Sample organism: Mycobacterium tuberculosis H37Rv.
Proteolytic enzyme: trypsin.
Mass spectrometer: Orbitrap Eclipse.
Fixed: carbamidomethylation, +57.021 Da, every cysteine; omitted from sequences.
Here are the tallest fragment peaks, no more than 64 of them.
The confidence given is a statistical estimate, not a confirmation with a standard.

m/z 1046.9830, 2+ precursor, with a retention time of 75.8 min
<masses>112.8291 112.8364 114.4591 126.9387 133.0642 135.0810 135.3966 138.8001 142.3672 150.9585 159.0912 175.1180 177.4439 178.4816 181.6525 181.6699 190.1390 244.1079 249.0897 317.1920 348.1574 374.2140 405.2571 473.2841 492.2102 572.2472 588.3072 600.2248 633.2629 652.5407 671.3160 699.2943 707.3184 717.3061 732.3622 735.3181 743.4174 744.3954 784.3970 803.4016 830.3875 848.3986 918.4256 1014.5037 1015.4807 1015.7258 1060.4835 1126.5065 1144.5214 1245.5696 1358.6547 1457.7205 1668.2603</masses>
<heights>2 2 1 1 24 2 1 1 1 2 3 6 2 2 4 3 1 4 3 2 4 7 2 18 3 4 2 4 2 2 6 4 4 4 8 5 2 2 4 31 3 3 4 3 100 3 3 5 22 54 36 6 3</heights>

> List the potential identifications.
1. GWGSTM[Oxidation]VLTEPDAGSDVGAAR (prob. 0.99)

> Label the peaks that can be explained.
159.0912: Imm-W, 175.1180: y1, 244.1079: b2, 249.0897: internal TM[Oxidation], 317.1920: y3, 348.1574: internal TM[Oxidation]V, 374.2140: y4, 473.2841: y5, 572.2472: b6-CH4SO, 588.3072: y6, 671.3160: y14-NH3²⁺, 707.3184: a7, 717.3061: b7-H2O, 732.3622: y8, 735.3181: b7, 784.3970: b8-CH4SO, 803.4016: y9, 830.3875: b8-H2O, 848.3986: b8, 918.4256: y10, 1015.4807: y11, 1060.4835: b10-H2O, 1126.5065: y12-H2O, 1144.5214: y12, 1245.5696: y13, 1358.6547: y14, 1457.7205: y15

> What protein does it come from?
Broad-specificity linear acyl-CoA dehydrogenase FadE5 (fadE5, O53666), residues 157 to 177.

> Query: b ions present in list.
b2, b7 and b8.

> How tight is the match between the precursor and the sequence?
Calc. m/z 1046.9838, error -0.8 ppm.